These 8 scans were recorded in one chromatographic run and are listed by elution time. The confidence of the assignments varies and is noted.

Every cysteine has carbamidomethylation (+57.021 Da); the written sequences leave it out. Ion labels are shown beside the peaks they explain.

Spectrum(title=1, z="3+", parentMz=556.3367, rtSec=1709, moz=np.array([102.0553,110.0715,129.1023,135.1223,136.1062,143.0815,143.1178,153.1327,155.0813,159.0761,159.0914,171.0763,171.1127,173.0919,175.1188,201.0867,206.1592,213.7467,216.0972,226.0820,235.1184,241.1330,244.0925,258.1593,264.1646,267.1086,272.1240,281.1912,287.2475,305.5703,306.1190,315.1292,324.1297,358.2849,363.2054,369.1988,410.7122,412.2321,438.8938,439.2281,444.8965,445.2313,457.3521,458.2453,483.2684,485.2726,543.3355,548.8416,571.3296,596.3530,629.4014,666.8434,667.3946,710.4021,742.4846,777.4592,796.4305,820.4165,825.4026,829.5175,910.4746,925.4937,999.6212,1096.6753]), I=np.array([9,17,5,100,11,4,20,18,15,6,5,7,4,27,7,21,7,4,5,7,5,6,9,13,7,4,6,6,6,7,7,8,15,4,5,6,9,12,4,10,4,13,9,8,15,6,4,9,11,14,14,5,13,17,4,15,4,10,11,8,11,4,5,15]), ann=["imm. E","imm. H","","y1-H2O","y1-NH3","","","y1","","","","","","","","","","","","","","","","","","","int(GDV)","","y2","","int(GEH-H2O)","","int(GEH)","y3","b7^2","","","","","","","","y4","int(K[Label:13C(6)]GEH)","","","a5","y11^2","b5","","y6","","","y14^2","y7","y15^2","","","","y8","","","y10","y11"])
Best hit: IK[Label:13C(6)]GEHPGLSIGDVAK[Label:13C(6)]K[Label:13C(6)] [0.99]

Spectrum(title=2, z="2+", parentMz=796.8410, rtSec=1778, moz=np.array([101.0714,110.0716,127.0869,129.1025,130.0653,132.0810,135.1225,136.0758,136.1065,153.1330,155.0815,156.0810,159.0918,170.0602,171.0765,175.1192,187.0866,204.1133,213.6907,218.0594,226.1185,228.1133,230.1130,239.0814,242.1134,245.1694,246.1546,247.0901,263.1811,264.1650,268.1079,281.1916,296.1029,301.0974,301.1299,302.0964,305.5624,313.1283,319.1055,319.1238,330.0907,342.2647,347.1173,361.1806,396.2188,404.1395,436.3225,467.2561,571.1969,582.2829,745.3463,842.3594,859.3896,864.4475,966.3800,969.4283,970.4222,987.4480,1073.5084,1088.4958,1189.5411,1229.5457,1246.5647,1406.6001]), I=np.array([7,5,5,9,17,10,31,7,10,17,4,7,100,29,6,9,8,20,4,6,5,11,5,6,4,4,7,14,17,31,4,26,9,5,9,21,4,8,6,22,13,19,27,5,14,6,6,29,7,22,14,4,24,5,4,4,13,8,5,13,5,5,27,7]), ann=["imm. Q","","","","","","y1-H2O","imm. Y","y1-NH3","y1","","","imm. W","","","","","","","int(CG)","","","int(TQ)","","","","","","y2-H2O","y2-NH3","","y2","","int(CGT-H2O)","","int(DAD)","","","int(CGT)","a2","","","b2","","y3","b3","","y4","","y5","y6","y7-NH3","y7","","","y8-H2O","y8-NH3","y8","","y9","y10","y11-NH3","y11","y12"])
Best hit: WCGTTQNYDADQK[Label:13C(6)] [0.99]

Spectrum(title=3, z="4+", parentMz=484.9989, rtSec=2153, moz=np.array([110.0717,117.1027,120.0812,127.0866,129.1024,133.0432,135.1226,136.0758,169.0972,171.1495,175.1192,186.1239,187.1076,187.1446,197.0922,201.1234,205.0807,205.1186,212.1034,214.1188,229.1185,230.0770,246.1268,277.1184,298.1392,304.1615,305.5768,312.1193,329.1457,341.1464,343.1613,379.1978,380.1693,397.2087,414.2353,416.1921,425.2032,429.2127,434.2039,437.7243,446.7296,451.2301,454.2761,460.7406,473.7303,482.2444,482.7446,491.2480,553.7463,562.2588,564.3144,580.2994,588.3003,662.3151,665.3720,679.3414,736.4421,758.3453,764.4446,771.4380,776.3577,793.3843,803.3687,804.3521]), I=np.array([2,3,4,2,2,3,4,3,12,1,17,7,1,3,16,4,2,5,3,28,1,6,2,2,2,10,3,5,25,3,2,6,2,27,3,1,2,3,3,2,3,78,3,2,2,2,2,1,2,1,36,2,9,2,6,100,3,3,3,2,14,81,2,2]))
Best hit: no confident match

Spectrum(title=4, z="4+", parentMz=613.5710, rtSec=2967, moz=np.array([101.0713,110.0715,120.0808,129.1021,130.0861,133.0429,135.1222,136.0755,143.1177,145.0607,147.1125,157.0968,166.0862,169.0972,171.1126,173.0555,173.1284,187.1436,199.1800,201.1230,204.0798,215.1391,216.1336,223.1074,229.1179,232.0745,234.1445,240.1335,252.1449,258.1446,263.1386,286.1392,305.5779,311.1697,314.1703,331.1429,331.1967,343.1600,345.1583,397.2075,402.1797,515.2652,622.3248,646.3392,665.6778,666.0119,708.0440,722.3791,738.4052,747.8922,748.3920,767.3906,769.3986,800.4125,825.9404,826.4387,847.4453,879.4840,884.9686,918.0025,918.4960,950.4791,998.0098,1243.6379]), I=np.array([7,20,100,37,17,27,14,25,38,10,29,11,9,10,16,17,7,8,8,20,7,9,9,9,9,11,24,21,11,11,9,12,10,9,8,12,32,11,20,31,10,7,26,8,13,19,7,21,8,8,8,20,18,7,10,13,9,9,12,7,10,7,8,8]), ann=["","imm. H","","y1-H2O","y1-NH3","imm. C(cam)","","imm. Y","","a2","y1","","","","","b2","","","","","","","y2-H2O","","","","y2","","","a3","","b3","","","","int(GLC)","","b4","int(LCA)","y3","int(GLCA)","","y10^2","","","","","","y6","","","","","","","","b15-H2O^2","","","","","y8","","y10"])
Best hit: DGLGLCALIHRHRPDLIDYSK via the M+2 peak [0.90]

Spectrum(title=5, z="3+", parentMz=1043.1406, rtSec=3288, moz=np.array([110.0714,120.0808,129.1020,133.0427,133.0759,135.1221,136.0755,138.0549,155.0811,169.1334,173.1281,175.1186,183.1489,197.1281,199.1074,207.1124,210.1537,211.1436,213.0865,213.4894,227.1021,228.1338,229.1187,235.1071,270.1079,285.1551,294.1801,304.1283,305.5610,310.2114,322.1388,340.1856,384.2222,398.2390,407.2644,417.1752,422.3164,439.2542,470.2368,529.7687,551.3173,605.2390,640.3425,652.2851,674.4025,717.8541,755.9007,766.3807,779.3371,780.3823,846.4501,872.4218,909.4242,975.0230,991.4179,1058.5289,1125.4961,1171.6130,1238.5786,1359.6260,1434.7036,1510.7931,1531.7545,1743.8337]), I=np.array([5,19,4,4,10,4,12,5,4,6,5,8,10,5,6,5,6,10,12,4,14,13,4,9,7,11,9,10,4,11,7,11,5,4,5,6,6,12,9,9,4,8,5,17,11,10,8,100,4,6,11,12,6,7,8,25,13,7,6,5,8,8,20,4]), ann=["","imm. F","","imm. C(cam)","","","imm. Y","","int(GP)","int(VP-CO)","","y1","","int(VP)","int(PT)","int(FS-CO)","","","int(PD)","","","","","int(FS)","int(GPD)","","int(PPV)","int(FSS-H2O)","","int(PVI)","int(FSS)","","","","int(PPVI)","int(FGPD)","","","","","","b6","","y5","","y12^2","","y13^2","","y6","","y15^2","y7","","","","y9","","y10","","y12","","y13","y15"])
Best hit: MGFGPDPTFSSCVPDPPVISEEKGPCYR via the M+1 peak [0.90]

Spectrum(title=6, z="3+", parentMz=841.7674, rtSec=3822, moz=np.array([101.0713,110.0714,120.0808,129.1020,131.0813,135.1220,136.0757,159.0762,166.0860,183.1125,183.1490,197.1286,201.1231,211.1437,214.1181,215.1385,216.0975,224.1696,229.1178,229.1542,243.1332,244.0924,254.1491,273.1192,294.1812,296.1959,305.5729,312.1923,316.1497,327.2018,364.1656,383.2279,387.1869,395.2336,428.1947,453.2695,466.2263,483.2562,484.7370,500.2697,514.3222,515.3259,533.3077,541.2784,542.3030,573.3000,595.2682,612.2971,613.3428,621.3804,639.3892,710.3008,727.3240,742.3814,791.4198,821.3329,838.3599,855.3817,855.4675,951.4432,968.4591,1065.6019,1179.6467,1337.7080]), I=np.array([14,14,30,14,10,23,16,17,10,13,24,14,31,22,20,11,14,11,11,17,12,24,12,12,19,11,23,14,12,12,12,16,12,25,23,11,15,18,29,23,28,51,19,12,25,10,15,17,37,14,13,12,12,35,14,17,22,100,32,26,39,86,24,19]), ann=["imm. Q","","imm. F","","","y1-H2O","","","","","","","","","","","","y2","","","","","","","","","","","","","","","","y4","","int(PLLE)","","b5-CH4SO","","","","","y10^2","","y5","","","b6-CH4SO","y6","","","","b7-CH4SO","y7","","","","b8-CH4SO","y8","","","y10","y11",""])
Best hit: M[Oxidation]QGTLEDQIIQANPLLEAFGNAK[Label:13C(6)] [0.90]

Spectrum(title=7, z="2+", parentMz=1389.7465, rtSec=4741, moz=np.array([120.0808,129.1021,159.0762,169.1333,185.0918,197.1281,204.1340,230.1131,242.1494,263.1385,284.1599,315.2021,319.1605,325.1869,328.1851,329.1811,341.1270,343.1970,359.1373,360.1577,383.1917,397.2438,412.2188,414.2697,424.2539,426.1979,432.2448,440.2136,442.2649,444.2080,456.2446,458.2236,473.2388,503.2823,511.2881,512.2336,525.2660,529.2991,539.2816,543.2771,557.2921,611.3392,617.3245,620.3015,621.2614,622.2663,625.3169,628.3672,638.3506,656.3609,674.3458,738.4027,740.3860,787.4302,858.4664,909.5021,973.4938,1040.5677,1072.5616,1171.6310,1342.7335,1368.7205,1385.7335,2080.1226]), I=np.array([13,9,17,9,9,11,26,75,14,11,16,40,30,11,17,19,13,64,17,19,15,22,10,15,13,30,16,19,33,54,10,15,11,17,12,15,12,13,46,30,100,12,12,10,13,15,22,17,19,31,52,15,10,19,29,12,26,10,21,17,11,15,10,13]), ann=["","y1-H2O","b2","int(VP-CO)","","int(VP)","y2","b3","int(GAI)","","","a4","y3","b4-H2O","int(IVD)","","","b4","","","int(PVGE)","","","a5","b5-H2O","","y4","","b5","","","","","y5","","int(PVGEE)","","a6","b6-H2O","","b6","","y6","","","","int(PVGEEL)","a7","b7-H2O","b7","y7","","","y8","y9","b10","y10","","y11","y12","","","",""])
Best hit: TGAIVDVPVGEELLGRVVDALGNAIDGK via the M+1 peak [0.90]

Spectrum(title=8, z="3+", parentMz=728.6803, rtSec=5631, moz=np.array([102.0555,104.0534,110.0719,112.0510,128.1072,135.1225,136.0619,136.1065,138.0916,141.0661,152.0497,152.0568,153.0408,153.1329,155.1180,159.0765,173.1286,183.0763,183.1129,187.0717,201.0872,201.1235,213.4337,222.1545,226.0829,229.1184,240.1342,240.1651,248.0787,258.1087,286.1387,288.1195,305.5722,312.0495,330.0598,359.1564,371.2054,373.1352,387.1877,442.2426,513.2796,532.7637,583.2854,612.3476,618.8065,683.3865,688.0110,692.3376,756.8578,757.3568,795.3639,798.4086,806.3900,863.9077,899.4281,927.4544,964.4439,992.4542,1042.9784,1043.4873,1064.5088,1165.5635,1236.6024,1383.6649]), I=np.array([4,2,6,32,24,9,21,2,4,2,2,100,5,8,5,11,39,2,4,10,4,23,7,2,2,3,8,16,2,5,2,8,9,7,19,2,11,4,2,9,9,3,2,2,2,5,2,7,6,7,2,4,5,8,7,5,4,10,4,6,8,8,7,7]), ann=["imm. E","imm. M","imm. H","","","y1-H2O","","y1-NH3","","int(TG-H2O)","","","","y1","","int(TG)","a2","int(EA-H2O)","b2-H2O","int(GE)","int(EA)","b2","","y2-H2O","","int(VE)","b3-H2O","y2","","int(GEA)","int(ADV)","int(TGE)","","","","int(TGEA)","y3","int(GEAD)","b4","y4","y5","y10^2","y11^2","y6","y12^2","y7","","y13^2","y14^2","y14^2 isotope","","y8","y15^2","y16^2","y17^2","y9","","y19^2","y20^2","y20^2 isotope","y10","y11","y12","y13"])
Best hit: VTGEADVEFATHEDAVAAMSK[Label:13C(6)] [0.99]

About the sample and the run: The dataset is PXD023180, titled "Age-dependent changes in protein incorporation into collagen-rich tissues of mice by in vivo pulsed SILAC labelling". Source organism: Mus musculus. Sample conditions: treatment: pulsed SILAC heavy lysine diet. Protein digestion was performed with trypsin. Peptides were fragmented with HCD.